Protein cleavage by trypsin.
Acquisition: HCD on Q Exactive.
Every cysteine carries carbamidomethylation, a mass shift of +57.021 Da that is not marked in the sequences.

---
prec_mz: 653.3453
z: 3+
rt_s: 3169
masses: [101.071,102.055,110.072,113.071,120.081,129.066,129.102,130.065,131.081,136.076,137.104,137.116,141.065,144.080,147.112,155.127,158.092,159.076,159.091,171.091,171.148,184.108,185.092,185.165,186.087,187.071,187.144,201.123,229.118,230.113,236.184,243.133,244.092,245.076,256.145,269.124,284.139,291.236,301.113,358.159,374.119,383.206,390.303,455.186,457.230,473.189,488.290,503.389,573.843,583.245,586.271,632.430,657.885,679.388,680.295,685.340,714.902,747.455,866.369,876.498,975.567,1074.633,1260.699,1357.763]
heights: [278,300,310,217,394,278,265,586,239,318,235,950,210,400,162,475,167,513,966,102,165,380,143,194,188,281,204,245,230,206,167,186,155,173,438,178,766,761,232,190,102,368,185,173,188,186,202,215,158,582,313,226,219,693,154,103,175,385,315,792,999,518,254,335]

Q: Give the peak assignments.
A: 155.13 (y1), 291.24 (y2), 390.30 (y3), 503.39 (y4), 632.43 (y5), 747.46 (y6), 876.50 (y7), 975.57 (y8), 488.29 (y8++), 1074.63 (y9), 1357.76 (y11), 679.39 (y11++), 714.90 (y12++), 129.07 (b2), 230.11 (b3), 137.12 (y1-H2O), 187.14 (y3-NH3++), 269.12 (b4-H2O), 583.25 (b7-H2O), 680.30 (b8-H2O), 866.37 (b9-H2O), 101.07 (a2), 131.08 (int GT-CO), 141.07 (int GT-H2O), 158.09 (int NA-CO), 159.08 (int GT), 186.09 (int NA), 187.07 (int GE), 201.12 (int VE-CO), 229.12 (int VE), 236.18 (int VK(+8)), 243.13 (int EL), 244.09 (int EN), 245.08 (int ED), 256.15 (int PW-CO), 284.14 (int PW), 301.11 (int GEN), 358.16 (int DEL), 374.12 (int EDE), 383.21 (int PWV), 457.23 (int DELV), 473.19 (int VEDE), 102.06 (imm(E)), 159.09 (imm(W))

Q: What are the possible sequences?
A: AGTGENAPWVVEDELVK(+8)K(+8)
Confidence in the match: 99%
Competing matches: none

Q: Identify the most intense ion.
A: The peak at m/z 975.567 comes from y8, that is, the last 8 residues (VEDELVKK), charge 1+.